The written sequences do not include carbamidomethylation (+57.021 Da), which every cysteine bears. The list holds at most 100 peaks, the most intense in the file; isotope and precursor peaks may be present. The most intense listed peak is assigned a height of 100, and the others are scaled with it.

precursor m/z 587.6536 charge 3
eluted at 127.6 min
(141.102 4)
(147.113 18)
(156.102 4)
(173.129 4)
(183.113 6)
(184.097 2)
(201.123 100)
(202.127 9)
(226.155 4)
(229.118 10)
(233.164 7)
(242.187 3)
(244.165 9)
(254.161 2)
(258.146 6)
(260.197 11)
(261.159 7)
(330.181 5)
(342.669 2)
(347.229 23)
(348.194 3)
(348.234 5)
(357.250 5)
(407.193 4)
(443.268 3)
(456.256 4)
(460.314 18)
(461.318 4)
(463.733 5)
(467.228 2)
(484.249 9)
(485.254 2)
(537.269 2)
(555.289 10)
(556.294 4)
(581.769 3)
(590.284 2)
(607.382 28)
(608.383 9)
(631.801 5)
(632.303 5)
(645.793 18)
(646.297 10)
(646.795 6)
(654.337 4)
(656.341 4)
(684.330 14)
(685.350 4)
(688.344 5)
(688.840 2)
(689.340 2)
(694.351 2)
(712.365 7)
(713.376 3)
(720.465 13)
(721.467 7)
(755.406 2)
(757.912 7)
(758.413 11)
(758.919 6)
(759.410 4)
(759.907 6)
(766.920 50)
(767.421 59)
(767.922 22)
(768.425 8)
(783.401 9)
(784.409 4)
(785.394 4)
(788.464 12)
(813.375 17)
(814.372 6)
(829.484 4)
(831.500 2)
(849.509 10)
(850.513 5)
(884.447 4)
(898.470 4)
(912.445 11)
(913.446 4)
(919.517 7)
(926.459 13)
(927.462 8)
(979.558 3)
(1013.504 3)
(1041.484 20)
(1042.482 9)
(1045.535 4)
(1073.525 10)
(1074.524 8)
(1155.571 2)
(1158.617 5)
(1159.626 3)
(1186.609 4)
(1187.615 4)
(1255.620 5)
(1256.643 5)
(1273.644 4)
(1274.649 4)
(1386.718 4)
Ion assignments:
147.113: y_1 +K
260.197: y_2 +L
347.229: y_3 +S
460.314: y_4 +L
607.382: y_5 +F
720.465: y_6 +L
849.509: y_7 +E
766.920: y_13++
229.118: b_2 +DL
712.365: b_6
783.401: b_7 +A
912.445: b_8 +E
1041.484: b_9 +E
242.187: y_2-H2O
831.500: y_7-H2O
757.912: y_13-H2O++
758.413: y_13-NH3++
694.351: b_6-H2O
201.123: a_2
755.406: a_7
884.447: a_8
233.164: int(LF-CO)
254.161: int(PR)
261.159: int(LF)
330.181: int(FLS-H2O)
348.194: int(FLS)
484.249: int(PRTE)
555.289: int(PRTEA)
684.330: int(PRTEAE)
202.127: a_2 isotope
348.234: y_3 isotope
461.318: y_4 isotope
485.254: int(PRTE) isotope
556.294: int(PRTEA) isotope
608.383: y_5 isotope
721.467: y_6 isotope
758.919: y_13-NH3++ isotope
767.421: y_13++ isotope
767.922: y_13++ 2nd isotope
768.425: y_13++ 3rd isotope
784.409: b_7 isotope
850.513: y_7 isotope
913.446: b_8 isotope
1042.482: b_9 isotope
Candidate sequences:
- DLPRTEAEELFLSLK [confident]
Modifications: none
Chemical formula: C79H129N19O26
Calculated mass: 1759.9356 Da
Precursor mass error: +1.9 ppm
Share of listed intensity explained: 66%
Backbone bonds with an ion: 10 of 14
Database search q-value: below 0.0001
Protein: Magnesium transporter MgtE (B9G79_06530, A0A1Z3N725)
Taxon: Bdellovibrio bacteriovorus
Measured neutral mass: 1759.939 Da

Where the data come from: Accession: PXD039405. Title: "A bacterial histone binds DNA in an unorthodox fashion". Recorded for this sample: organism: Bdellovibrio bacteriovorus; material: cells; extract: whole cell extract; method: Q Exactive, HCD, 120 min gradient. The protease here was trypsin. The spectra were recorded with HCD fragmentation.